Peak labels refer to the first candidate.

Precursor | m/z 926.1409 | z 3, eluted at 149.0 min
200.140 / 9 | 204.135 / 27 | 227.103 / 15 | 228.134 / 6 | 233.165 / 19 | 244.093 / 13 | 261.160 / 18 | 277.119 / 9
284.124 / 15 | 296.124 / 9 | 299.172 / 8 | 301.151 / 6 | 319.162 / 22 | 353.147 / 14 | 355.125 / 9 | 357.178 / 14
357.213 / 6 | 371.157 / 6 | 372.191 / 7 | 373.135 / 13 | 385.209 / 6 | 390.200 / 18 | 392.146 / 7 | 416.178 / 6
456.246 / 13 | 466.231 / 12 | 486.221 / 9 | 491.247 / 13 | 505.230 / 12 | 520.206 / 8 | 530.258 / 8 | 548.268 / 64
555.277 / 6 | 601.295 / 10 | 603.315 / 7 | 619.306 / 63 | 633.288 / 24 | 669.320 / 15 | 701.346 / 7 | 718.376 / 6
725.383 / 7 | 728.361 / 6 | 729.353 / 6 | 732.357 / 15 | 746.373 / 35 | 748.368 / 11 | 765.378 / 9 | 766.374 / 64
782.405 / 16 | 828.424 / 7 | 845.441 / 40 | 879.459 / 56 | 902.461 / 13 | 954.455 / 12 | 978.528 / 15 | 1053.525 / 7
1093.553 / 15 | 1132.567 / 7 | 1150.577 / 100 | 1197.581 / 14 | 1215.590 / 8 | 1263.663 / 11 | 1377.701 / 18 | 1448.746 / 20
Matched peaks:
204.135	y(2) +GK
319.162	y(3) +D
491.247	y(5) +TA
548.268	y(6) +G
619.306	y(7) +A
766.374	y(8) +F
879.459	y(9) +L
978.528	y(10) +V
1093.553	y(11) +D
1150.577	y(12) +G
1263.663	y(13) +I
1377.701	y(14) +N
1448.746	y(15) +A
261.160	b(2) +LF
390.200	b(3) +E
505.230	b(4) +D
633.288	b(5) +Q
746.373	b(6) +I
845.441	b(7) +V
902.461	b(8) +G
1215.590	b(11) +PES
301.151	y(3)-H2O
530.258	y(6)-H2O
601.295	y(7)-H2O
748.368	y(8)-H2O
1132.567	y(12)-H2O
372.191	b(3)-H2O
728.361	b(6)-H2O
729.353	b(6)-NH3
1197.581	b(11)-H2O
233.165	a(2)
718.376	a(6)
200.140	internal NI-CO
227.103	internal PE
228.134	internal NI
244.093	internal DQ
277.119	internal FE
284.124	internal GPE
299.172	internal IAN
355.125	internal EDQ-H2O
357.178	internal DQI
371.157	internal GPES
373.135	internal EDQ
385.209	internal IGDV
392.146	internal FED
456.246	internal DQIV
486.221	internal EDQI
520.206	internal FEDQ
Hits:
  LFEDQIVGPESIANIGDVLFAGTADGK (very strong)
Formula: C124H194N30O42
Mass error: +1.5 ppm
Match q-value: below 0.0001
Protein match: Adipocyte plasma membrane-associated protein (apmap, A0A8C4H7L1)
Taxon: Dicentrarchus labrax
Residues whose order the peaks leave open: L1-F2, P9-S11, T23-A24, G26-K27

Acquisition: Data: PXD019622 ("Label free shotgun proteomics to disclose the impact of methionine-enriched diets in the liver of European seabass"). Organism of origin: Dicentrarchus labrax. Conditions of this sample: material: liver; time: 85 days of feeding. For digestion, trypsin was used. MS/MS acquired on Q Exactive.